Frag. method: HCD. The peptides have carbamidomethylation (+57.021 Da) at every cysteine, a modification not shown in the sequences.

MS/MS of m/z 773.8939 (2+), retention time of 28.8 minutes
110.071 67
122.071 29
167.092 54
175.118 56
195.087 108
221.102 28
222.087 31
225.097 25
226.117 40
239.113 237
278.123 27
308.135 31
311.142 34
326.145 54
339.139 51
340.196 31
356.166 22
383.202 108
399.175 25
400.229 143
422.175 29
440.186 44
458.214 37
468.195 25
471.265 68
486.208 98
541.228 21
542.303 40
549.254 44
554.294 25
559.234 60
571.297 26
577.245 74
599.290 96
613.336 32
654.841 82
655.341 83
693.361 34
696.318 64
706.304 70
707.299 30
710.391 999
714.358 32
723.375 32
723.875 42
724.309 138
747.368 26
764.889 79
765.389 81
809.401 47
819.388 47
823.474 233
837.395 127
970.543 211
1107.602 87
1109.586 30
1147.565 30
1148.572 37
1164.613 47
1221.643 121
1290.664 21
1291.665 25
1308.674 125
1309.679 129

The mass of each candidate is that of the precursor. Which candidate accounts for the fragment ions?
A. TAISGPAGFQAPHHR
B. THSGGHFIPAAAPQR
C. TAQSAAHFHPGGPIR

Pick B, THSGGHFIPAAAPQR. The counts of b and y ions that match are 3 for A, 21 for B and 2 for C.

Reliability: 0.99
Fragment annotation: 175.118 y(1)+ | 400.229 y(3)+ | 471.265 y(4)+ | 542.303 y(5)+ | 613.336 y(6)+ | 710.391 y(7)+ | 823.474 y(8)+ | 970.543 y(9)+ | 1107.602 y(10)+ | 1164.613 y(11)+ | 1221.643 y(12)+ | 1308.674 y(13)+ | 654.841 y(13)++ | 723.375 y(14)++ | 239.113 b(2)+ | 326.145 b(3)+ | 440.186 b(5)+ | 577.245 b(6)+ | 724.309 b(7)+ | 837.395 b(8)+ | 1147.565 b(12)+ | 383.202 y(3)-NH3+ | 693.361 y(7)-NH3+ | 1290.664 y(13)-H2O+ | 714.358 y(14)-H2O++ | 221.102 b(2)-H2O+ | 308.135 b(3)-H2O+ | 422.175 b(5)-H2O+ | 559.234 b(6)-H2O+ | 706.304 b(7)-H2O+ | 819.388 b(8)-H2O+ | 549.254 a(6)+ | 696.318 a(7)+ | 809.401 a(8)+ | 764.889 parent-H2O++ | 167.092 int(GH-CO) | 195.087 int(GH) | 225.097 int(HS) | 226.117 int(PQ) | 339.139 int(HSGG) | 399.175 int(GGHF) | 110.071 immonium H | 655.341 y(13)++ isotope | 723.875 y(14)++ isotope | 765.389 parent-H2O++ isotope | 1148.572 b(12)+ isotope | 1291.665 y(13)-H2O+ isotope | 1309.679 y(13)+ isotope